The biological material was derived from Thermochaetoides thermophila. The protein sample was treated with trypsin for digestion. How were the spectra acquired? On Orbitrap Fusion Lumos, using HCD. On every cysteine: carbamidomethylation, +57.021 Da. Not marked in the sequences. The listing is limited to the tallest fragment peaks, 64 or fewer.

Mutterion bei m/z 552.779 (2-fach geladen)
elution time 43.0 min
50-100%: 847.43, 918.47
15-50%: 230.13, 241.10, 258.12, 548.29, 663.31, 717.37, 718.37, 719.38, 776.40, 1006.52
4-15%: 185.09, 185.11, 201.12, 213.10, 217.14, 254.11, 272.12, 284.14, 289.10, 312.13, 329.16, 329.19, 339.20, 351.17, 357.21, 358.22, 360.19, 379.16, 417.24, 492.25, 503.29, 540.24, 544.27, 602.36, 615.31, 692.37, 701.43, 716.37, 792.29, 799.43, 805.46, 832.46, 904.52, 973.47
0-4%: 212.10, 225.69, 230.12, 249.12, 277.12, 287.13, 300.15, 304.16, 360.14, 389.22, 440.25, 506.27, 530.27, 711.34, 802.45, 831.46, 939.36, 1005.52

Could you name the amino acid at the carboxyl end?
That is arginine (R).

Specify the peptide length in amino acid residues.
The peptide has 9 residues.

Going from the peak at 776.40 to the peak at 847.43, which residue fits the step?
The gap equals 71.03 and corresponds to alanine (A), which has a residue mass of 71.04.

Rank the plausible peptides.
WAALDMIER
Assignment confidence: 0.99

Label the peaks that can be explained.
y2 304.16
y3 417.24
y4 548.29
y5 663.31
y6 776.40
y7 847.43
y8 918.47
b2 258.12
b3 329.16
y2-NH3 287.13
y4-H2O 530.27
a2 230.13
prec-NH3²⁺ 544.27
int. ALD 300.15

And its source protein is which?
Acetyl-CoA hydrolase (CTHT_0015140, G0S1X1, Chaetomium thermophilum), residues 87 to 95.

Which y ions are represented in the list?
y2, y3, y4, y5, y6, y7 and y8.

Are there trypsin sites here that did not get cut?
Missed cleavages: none.

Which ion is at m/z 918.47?
That peak, m/z 918.47, is y8: the last 8 residues (AALDMIER), charge 1+.